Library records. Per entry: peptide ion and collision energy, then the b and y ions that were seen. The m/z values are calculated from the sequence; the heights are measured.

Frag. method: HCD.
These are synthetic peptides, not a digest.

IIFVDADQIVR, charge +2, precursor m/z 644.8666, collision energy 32
175.119 13 y1
227.175 55 b2
274.187 4 y2
374.244 17 b3
387.271 3 y3
473.312 1 b4
515.330 22 y4
531.783 1 y9(2+)
630.357 10 y5
701.394 32 y6
816.421 85 y7
915.489 45 y8
1062.558 100 y9
1175.642 6 y10

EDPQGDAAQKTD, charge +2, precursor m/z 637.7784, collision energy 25
134.045 1 y1
235.092 6 y2
245.077 5 b2
342.130 1 b3
363.187 9 y3
467.217 1 y9(2+)
470.188 2 b4
491.246 4 y4
515.744 100 y10(2+)
520.736 1 b10(2+)
527.210 1 b5
562.283 6 y5
571.260 4 b11(2+)
573.257 2 y11(2+)
633.320 6 y6
642.237 1 b6
713.274 2 b7
748.347 3 y7
784.311 2 b8
805.369 14 y8
912.369 3 b9
933.427 2 y9
1030.480 8 y10
1040.464 2 b10
1145.507 1 y11

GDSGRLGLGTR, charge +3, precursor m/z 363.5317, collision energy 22
167.098 1 y3(2+)
173.056 10 b2
175.119 1 y1
223.640 2 y4(2+)
252.150 1 y5(2+)
260.088 1 b3
276.167 1 y2
293.651 1 b6(2+)
322.162 1 b7(2+)
333.188 15 y3
378.704 1 b8(2+)
386.743 1 y7(2+)
415.254 17 y8(2+)
446.272 3 y4
458.770 100 y9(2+)
473.210 1 b5
503.294 3 y5
516.283 2 y10(2+)
586.294 1 b6
616.378 1 y6
643.316 2 b7

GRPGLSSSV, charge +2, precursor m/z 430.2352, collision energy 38
118.086 100 y1
205.118 93 y2
214.130 65 b2
241.148 8 b5(2+)
284.664 13 b6(2+)
311.183 2 b3
368.204 30 b4
371.696 1 b8(2+)
481.288 59 b5
568.320 46 b6
646.341 3 y7
655.352 42 b7
742.384 24 b8

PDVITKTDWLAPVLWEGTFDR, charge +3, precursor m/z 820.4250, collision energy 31
175.119 19 y1
213.087 39 b2
290.146 3 y2
312.155 44 b3
425.239 20 b4
435.732 2 b8(2+)
437.214 5 y3
455.706 3 y7(2+)
512.248 4 y8(2+)
526.287 14 b5
528.772 8 b9(2+)
538.262 6 y4
585.314 10 b10(2+)
595.283 67 y5
610.309 62 y10(2+)
620.832 17 b11(2+)
645.828 9 y11(2+)
654.382 6 b6
669.359 16 b12(2+)
718.893 9 b13(2+)
724.326 57 y6
755.430 4 b7
775.435 2 b14(2+)
868.475 2 b15(2+)
870.457 9 b8
910.405 100 y7
932.996 1 b16(2+)
967.494 1 y16(2+)
1023.489 70 y8
1056.536 11 b9
1074.560 2 y18(2+)
1122.558 17 y9
1169.620 13 b10
1219.611 92 y10
1240.657 40 b11
1290.648 16 y11
1403.732 2 y12
1436.778 2 b13
1549.862 2 b14

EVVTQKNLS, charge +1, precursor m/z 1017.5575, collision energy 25
229.118 5 b2
328.187 8 b3
429.234 6 b4
461.272 30 y4
557.293 14 b5
589.330 16 y5
685.388 21 b6
690.378 32 y6
789.446 11 y7
799.431 41 b7
912.515 100 b8